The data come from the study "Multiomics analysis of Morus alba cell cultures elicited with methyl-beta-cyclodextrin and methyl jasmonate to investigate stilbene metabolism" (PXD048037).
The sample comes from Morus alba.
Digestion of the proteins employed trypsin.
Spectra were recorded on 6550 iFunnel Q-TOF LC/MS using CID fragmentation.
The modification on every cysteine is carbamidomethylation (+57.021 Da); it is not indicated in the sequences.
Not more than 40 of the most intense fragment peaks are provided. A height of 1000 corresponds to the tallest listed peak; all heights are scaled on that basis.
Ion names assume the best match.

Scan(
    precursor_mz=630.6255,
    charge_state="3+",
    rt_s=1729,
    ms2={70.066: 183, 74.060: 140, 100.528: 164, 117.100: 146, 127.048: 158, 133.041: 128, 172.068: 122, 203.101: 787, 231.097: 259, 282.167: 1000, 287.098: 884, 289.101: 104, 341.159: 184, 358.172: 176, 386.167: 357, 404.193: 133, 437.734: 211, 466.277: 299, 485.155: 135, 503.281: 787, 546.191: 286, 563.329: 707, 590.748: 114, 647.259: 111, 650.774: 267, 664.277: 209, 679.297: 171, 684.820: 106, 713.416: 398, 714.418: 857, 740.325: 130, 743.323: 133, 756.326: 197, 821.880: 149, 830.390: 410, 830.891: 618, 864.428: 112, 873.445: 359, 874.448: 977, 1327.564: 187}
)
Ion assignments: 466.277 -> y(4), 563.329 -> y(5), 282.167 -> y(5)^2, 864.428 -> y(8), 830.390 -> y(14)^2, 231.097 -> b(2), 679.297 -> b(5), 664.277 -> b(11)^2, 821.880 -> y(14)-NH3^2, 590.748 -> b(10)-H2O^2, 74.060 -> a(1), 203.101 -> a(2), 70.066 -> P immonium, 830.891 -> y(14)^2+i
Suggested sequence: TEYERPSYGDEPPPPR (high, 90%)
Molecular formula: C83H120N22O29 | Calculated mass: 1888.8592 Da | Precursor error: -2.4 ppm | Share of listed intensity explained: 40% | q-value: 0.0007 | From protein: Pro-resilin (L484_013569, W9QPR4) | Position in protein: 222-237 | Precursor neutral mass: 1888.855 Da
Apparently also in the isolation window: GNDVCPIPGTTK/2 at m/z 629.81, with 287.098 -> b(3), 386.167 -> b(4), 503.281 -> y(5), 713.416 -> y(7), 873.445 -> y(8)